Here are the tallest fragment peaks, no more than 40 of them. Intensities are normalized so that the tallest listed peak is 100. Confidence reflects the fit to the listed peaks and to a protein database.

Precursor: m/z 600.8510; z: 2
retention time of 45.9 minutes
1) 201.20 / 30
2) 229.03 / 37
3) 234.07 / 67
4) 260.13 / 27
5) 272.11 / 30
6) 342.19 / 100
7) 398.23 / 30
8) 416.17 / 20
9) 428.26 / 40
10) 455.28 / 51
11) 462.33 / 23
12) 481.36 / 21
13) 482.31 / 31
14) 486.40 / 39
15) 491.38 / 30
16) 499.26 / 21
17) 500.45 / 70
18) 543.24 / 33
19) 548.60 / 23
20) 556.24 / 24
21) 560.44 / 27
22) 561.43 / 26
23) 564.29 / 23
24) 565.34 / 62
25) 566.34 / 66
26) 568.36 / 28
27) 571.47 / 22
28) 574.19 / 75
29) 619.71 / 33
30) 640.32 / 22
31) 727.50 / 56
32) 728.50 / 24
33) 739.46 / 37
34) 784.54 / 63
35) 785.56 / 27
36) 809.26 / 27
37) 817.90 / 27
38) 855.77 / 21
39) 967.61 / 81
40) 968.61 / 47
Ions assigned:
mz,ion
234.07,y2
462.33,y4
499.26,a4
640.32,b5
739.46,b6
967.61,b8
968.61,b8 iso1
Ranked matches:
* RQEIIVLDSK (0.90)
Modified residues: none
Theoretical neutral mass: 1199.6874 Da
Mass error: +0.1 ppm
Bond coverage: 3 of 9
Protein: FH1/FH2 domain-containing protein 3 (FHOD3, Q2V2M9)
Residues: 955-964
Residues the ladder does not order: R1-I5, L7-D8, S9-K10

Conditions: Sample source (organism): Homo sapiens. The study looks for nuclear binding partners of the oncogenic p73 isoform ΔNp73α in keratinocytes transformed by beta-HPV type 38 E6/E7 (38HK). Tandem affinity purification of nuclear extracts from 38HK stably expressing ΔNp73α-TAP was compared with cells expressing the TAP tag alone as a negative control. Sample conditions: strain: 38HK (HPV38 E6/E7-transformed keratinocytes); material: nuclear protein extract; extract: tandem affinity purification (IgG then calmodulin). The digesting enzyme was trypsin. Setup: LTQ Orbitrap Elite, CID. The fragment scans are low resolution (about ±0.5 m/z).